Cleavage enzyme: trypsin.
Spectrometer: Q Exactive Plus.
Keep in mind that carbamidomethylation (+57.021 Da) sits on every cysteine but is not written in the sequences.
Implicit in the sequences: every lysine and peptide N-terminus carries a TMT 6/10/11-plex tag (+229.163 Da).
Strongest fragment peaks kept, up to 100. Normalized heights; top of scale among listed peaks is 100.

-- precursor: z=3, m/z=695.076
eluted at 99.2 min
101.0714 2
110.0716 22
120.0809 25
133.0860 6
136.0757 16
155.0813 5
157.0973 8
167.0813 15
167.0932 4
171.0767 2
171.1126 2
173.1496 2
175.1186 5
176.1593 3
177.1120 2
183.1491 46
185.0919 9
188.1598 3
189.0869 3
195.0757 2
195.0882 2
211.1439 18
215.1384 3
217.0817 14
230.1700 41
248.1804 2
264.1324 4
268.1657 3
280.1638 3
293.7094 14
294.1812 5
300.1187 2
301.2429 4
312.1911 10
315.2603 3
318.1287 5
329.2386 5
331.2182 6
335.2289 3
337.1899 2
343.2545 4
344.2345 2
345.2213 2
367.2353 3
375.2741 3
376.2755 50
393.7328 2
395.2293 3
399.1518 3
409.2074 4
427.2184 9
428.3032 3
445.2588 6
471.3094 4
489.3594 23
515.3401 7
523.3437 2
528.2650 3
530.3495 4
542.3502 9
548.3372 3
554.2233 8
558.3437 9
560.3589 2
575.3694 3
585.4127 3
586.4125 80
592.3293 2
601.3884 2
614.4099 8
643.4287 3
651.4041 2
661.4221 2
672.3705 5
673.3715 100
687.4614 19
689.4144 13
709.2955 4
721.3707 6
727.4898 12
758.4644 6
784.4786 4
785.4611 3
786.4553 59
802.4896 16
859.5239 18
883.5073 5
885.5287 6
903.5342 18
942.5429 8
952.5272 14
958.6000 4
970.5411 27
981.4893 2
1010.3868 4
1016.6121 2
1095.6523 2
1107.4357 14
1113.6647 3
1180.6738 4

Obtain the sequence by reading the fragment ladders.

The precursor at m/z 695.076, charge 3+, has a neutral mass of 2082.206 Da.

Start at 19.018 (water plus a proton) and follow the y series from the C-terminus:
y1 376.2755: +357.2577 = K(+229.16)
y2 489.3594: +113.0839 = L/I
y3 586.4125: +97.0531 = P
y4 687.4614: +101.0489 = T
y5 802.4896: +115.0282 = D
y6 903.5342: +101.0446 = T
y7 1016.6121: +113.0779 = L/I
y8 1113.6647: +97.0526 = P
Interval from the last y ion to the full peptide (MH+): 969.55 = a gap, left open

b-ion series, N-terminus onward, starting at 1.007 (a proton):
b1 331.2182: +330.2109 = T with the terminal +229.16
b? 445.2588: +114.0406 = possibly N, or G + G
b? 558.3437: +113.0849 = L/I
b? 673.3715: +115.0278 = D
b? 786.4553: +113.0838 = L/I
b? 883.5073: +97.0520 = P
b? 970.5411: +87.0338 = S
b? 1180.6738: +210.1327 = a gap, perhaps L/I + P

That gives T<114.0406>LDLPSPLTDTPLK; these steps do not settle the rest. Mass does not tell L from I, so L stands for either.

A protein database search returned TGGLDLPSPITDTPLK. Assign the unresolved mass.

114.0406: GG, 114.043 by calculation
Whole peptide: calculated 2082.198 Da, measured 2082.206.

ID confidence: very high
Ion assignments:
mz,ion
157.0973,internal PS-CO
167.0813,internal PS-H2O
171.1126,internal GL
183.1491,internal LP-CO
185.0919,internal PS
189.0869,internal TD-CO
211.1439,internal LP
215.1384,internal IT
217.0817,internal TD
230.1700,whole tag
293.7094,y3++
294.1812,internal PIT-H2O
300.1187,internal TDT-H2O
312.1911,internal PIT
318.1287,internal TDT
331.2182,b1
335.2289,y4-H2O++
344.2345,y4++
376.2755,y1
395.2293,internal LPSP
427.2184,internal PITD
445.2588,b3
489.3594,y2
528.2650,internal PITDT
530.3495,a4
548.3372,y8-H2O++
558.3437,b4
586.4125,y3
673.3715,b5
687.4614,y4
758.4644,a6
784.4786,y5-H2O
785.4611,y5-NH3
786.4553,b6
802.4896,y5
883.5073,b7
885.5287,y6-H2O
903.5342,y6
942.5429,a8
952.5272,b8-H2O
970.5411,b8
1016.6121,y7
1095.6523,y8-H2O
1113.6647,y8
1180.6738,b10